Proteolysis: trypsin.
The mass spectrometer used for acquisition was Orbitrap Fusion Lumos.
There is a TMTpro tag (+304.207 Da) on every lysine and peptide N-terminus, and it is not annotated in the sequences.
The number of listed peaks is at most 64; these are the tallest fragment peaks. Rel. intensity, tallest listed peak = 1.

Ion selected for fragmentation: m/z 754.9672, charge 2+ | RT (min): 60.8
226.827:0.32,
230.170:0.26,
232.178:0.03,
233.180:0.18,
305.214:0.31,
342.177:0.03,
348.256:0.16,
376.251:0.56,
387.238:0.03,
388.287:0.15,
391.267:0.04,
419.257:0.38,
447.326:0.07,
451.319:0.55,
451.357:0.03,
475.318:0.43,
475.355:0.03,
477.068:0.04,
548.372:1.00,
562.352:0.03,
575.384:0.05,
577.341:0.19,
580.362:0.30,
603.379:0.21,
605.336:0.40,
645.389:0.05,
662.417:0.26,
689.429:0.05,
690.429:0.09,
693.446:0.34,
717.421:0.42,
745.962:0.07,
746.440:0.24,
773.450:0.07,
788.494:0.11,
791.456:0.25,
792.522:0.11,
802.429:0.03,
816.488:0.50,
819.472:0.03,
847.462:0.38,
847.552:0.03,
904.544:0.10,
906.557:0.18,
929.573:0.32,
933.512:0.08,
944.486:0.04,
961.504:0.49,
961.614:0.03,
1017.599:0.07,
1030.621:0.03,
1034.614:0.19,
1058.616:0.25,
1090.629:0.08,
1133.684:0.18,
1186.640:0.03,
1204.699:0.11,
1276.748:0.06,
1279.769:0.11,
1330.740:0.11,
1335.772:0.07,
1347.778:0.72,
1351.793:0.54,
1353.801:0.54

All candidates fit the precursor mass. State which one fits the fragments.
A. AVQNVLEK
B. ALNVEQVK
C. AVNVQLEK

Answer: A

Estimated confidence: confident
Fragment ions: b1 376.251, y1 451.319, b5 816.488, b2 475.318, b4 717.421, y3 693.446, b6 929.573, tag ion 305.214, y2 580.362, b7 1058.616, b3 603.379, y6 1034.614, y5 906.557, y7 1133.684, a1 348.256, a5 788.494, y4 792.522, a2 447.326, parent-H2O++ 745.962, a4 689.429, a3 575.384, int. VQN 342.177, y2-H2O 562.352, a7 1030.621
Further peaks fit a co-eluting peptide: NWIENPK [z=2] - y2 548.372, b2 605.336, y3 662.417, y4 791.456, b4 847.462, y5 904.544, b5 961.504